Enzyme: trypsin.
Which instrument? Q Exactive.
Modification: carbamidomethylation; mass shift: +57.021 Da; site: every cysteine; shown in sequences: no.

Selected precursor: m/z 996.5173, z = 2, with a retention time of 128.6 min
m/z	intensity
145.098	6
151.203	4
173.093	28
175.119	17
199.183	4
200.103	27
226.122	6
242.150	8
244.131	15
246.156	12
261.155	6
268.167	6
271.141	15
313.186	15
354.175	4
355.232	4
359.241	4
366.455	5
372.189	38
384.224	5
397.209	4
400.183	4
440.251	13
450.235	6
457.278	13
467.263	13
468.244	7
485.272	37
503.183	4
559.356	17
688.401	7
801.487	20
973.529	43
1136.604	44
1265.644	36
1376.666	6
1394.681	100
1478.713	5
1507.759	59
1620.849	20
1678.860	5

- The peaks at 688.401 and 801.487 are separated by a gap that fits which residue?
  For a gap of 113.086, the match is leucine or isoleucine (L/I), with residue mass 113.084.

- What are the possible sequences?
  TAAQLIEEYGDLESLLAR
P(correct): 99%

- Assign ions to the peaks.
  a2: 145.098
b2: 173.093
y1: 175.119
internal-AQ: 200.103
b3-H2O: 226.122
internal-QL: 242.150
b3: 244.131
y2: 246.156
internal-AAQ: 271.141
internal-AQL: 313.186
b4-H2O: 354.175
internal-QLI: 355.232
y3: 359.241
b4: 372.189
internal-AAQL: 384.224
a5: 457.278
b5-H2O: 467.263
b5-NH3: 468.244
b5: 485.272
y5: 559.356
y6: 688.401
y7: 801.487
y9: 973.529
y10: 1136.604
y11: 1265.644
y12-H2O: 1376.666
y12: 1394.681
y13: 1507.759
y14: 1620.849

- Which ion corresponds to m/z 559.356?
  The ion y5 gives the peak at m/z 559.356; it corresponds to the last 5 residues (SLLAR), charge 1+.

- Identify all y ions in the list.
  y1, y2, y3, y5, y6, y7, y9, y10, y11, y12, y13 and y14.